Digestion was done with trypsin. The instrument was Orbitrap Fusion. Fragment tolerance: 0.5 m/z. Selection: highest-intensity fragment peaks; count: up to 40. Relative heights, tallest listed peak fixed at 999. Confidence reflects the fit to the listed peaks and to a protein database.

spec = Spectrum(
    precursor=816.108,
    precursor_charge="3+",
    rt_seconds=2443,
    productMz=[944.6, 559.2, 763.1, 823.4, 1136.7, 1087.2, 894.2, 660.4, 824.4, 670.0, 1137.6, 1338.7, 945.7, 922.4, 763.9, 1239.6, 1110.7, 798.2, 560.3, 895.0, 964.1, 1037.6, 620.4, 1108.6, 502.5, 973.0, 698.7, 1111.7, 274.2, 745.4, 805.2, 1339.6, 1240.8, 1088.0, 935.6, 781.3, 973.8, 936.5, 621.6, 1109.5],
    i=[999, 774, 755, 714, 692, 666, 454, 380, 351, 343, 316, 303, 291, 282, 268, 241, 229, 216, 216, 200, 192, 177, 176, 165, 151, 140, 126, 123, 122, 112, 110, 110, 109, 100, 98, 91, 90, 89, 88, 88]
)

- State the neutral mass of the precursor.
  From (m/z − 1.00728) × 3 we get 2445.302 Da.

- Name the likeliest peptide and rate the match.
  1. AIIEDIVKEVEVGEVYTGEVVR (99%)

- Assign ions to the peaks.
  b17^2 (944.6); y5 (559.2); b14^2 (763.1); y7 (823.4); b21^2 (1136.7); b20^2 (1087.2); b16^2 (894.2); y6 (660.4); y7 13C (824.4); b12^2 (670.0); b12 (1338.7); y8 (922.4); b11 (1239.6); b10 (1110.7); y5 13C (560.3); b18-H2O^2 (964.1); b19^2 (1037.6); b11^2 (620.4); y10 (1108.6); y4 (502.5); b18^2 (973.0); b13^2 (698.7); b10 13C (1111.7); y2 (274.2); b12 13C (1339.6); b11 13C (1240.8); b17-H2O^2 (935.6); y10 13C (1109.5)

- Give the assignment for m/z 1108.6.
  m/z 1108.6 = y10; the last 10 residues (GEVYTGEVVR), charge 1+.

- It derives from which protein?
  Polyribonucleotide nucleotidyltransferase (pnp, A0AAC9QWQ6), residues 606 to 627.

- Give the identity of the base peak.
  What appears at m/z 944.6 is b17^2, namely the first 17 residues (AIIEDIVKEVEVGEVYT), charge 2+.

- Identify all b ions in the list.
  b10, b11, b12, b13, b14, b16, b17, b18, b19, b20 and b21.